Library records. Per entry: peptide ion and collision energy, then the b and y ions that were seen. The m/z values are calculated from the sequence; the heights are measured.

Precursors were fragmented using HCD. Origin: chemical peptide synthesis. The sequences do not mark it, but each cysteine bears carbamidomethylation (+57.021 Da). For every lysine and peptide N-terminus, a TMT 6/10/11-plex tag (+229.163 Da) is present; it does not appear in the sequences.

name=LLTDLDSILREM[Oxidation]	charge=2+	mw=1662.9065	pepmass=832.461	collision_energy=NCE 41
166.053 / 4 "y1"
295.096 / 2 "y2"
343.254 / 100 "b1"
451.197 / 1 "y3"
456.338 / 39 "b2"
557.386 / 12 "b3"
672.413 / 62 "b4"
685.416 / 18 "b10(2+)"
749.938 / 4 "b11(2+)"
764.397 / 7 "y6"
785.497 / 9 "b5"
900.524 / 35 "b6"
987.556 / 25 "b7"
992.508 / 2 "y8"
1100.640 / 7 "b8"
1213.724 / 5 "b9"

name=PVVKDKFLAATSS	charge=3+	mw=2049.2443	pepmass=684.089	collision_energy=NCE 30
106.050 / 4 "y1"
193.082 / 22 "y2"
294.130 / 8 "y3"
365.167 / 4 "y4"
426.291 / 10 "b2"
436.204 / 2 "y5"
441.812 / 8 "b4(2+)"
499.326 / 100 "b5(2+)"
525.360 / 4 "b3"
677.955 / 6 "b6(2+)"
751.489 / 10 "b7(2+)"
763.453 / 6 "y10(2+)"
808.031 / 14 "b8(2+)"
812.987 / 6 "y11(2+)"
843.550 / 24 "b9(2+)"
862.522 / 4 "y12(2+)"
879.068 / 22 "b10(2+)"
929.592 / 12 "b11(2+)"
997.645 / 4 "b5"
1053.614 / 18 "y8"

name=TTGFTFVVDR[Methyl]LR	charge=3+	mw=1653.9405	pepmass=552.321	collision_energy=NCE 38
175.119 / 43 "y1"
229.664 / 100 "y3(2+)"
287.177 / 3 "y4(2+)"
288.203 / 8 "y2"
331.218 / 9 "b1"
336.711 / 6 "y5(2+)"
386.245 / 7 "y6(2+)"
432.266 / 5 "b2"
458.320 / 13 "y3"
459.780 / 7 "y7(2+)"
489.287 / 35 "b3"
510.303 / 6 "y8(2+)"
573.347 / 4 "y4"
583.838 / 2 "y9(2+)"
636.355 / 39 "b4"
662.872 / 14 "y11(2+)"
672.415 / 7 "y5"
684.380 / 13 "b10(2+)"
737.403 / 45 "b5"
740.922 / 9 "b11(2+)"
771.484 / 3 "y6"
884.472 / 21 "b6"
918.552 / 2 "y7"
983.540 / 6 "b7"
1019.600 / 1 "y8"
1082.608 / 2 "b8"
1197.635 / 9 "b9"

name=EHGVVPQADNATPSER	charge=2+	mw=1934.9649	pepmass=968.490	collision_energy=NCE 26
175.119 / 18 "y1"
359.213 / 28 "b1"
488.246 / 20 "y4"
496.272 / 21 "b2"
553.293 / 11 "b3"
652.362 / 44 "b4"
751.430 / 95 "b5"
774.374 / 69 "y7"
789.387 / 20 "y15(2+)"
889.401 / 6 "y8"
1162.605 / 42 "b9"
1185.549 / 100 "y11"
1284.618 / 28 "y12"
1383.686 / 5 "y13"
1440.708 / 21 "y14"
1448.733 / 9 "b12"
1577.767 / 16 "y15"
1761.860 / 9 "b15"

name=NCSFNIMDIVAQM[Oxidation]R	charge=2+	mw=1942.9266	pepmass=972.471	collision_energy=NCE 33
175.119 / 51 "y1"
322.154 / 5 "y2"
344.213 / 55 "b1"
450.213 / 4 "y3"
504.244 / 41 "b2"
521.250 / 12 "y4"
591.276 / 29 "b3"
620.318 / 6 "y5"
733.403 / 47 "y6"
738.344 / 28 "b4"
848.429 / 6 "y7"
852.387 / 60 "b5"
965.471 / 71 "b6"
979.470 / 9 "y8"
1096.512 / 17 "b7"
1211.539 / 100 "b8"
1324.623 / 26 "b9"
1423.691 / 15 "b10"
1494.728 / 8 "b11"

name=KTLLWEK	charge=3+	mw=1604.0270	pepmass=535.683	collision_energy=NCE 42
294.218 / 18 "b1(2+)"
344.742 / 73 "b2(2+)"
376.276 / 64 "y1"
401.284 / 100 "b3(2+)"
457.826 / 51 "b4(2+)"
505.318 / 55 "y2"
550.865 / 13 "b5(2+)"
587.428 / 12 "b1"
615.387 / 15 "b6(2+)"
691.398 / 49 "y3"
801.560 / 15 "b3"
804.482 / 25 "y4"
914.644 / 12 "b4"
917.566 / 8 "y5"
1018.613 / 10 "y6"
1100.723 / 3 "b5"
1229.766 / 2 "b6"

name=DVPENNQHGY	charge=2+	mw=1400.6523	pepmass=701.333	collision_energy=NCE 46
239.103 / 1 "y2"
345.197 / 100 "b1"
376.162 / 10 "y3"
444.266 / 99 "b2"
541.318 / 7 "b3"
670.361 / 28 "b4"
784.404 / 22 "b5"
898.447 / 12 "b6"
1026.505 / 3 "b7"

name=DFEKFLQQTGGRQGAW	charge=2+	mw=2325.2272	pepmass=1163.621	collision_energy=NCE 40
205.097 / 10 "y1"
345.197 / 100 "b1"
492.266 / 23 "b2"
617.315 / 10 "y5"
621.308 / 45 "b3"
731.358 / 28 "y7"
747.922 / 26 "b8(2+)"
826.956 / 10 "b10(2+)"
832.406 / 26 "y8"
853.470 / 35 "y13(2+)"
855.467 / 15 "b11(2+)"
933.517 / 11 "b12(2+)"
960.465 / 21 "y9"
978.566 / 37 "b4"
991.526 / 47 "y15(2+)"
1026.057 / 9 "b14(2+)"
1088.523 / 23 "y10"
1125.635 / 34 "b5"
1201.607 / 30 "y11"
1238.719 / 14 "b6"
1348.676 / 17 "y12"
1366.777 / 12 "b7"
1705.934 / 10 "y13"